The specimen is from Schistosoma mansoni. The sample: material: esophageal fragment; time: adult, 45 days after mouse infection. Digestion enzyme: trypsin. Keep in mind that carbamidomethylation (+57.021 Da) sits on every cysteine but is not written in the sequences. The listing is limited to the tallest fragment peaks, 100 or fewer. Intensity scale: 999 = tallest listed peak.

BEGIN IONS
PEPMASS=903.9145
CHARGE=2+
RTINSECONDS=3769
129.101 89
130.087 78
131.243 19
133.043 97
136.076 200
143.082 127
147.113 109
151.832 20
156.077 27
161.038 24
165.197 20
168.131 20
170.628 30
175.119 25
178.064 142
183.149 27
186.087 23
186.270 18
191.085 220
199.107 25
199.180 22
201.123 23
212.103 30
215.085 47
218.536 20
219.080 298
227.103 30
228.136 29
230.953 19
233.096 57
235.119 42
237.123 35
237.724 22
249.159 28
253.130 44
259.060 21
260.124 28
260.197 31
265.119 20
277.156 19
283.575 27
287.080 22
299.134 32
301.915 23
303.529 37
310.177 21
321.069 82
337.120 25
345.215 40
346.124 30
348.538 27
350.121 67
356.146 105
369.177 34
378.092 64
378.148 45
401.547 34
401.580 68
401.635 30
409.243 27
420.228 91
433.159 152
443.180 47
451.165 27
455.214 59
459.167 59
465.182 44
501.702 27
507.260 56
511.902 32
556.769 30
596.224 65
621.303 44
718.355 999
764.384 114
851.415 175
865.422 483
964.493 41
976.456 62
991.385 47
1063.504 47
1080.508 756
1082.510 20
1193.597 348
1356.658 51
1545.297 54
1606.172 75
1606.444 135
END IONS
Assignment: SMMTYISQFPNSCLK
Estimated probability: 0.99
Monoisotopic mass: 1805.8150 Da | Precursor error: -0.3 ppm | Share of listed intensity explained: 65% | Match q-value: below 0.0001 | Neutral mass: 1805.814 Da | Residues the ladder does not order: S1-M2, S7-Q8
Interpreted peaks: 147.113: y1 +K, 260.197: y2 +L, 420.228: y3 +C, 507.260: y4 +S, 621.303: y5 +N, 718.355: y6 +P, 865.422: y7 +F, 1080.508: y9 +SQ, 1193.597: y10 +I, 1356.658: y11 +Y, 219.080: b2 +SM, 350.121: b3 +M, 451.165: b4 +T, 129.101: y1-H2O, 130.087: y1-NH3, 976.456: y8-NH3, 433.159: b4-H2O, 596.224: b5-H2O, 191.085: a2, 201.123: internal-IS, 212.103: internal-PN, 215.085: internal-MT-H2O, 233.096: internal-MT, 237.123: internal-TY-CO, 249.159: internal-YI-CO, 265.119: internal-TY, 277.156: internal-YI, 299.134: internal-PNS, 459.167: internal-PNSC, 133.043: Imm-C(cam), 136.076: Imm-Y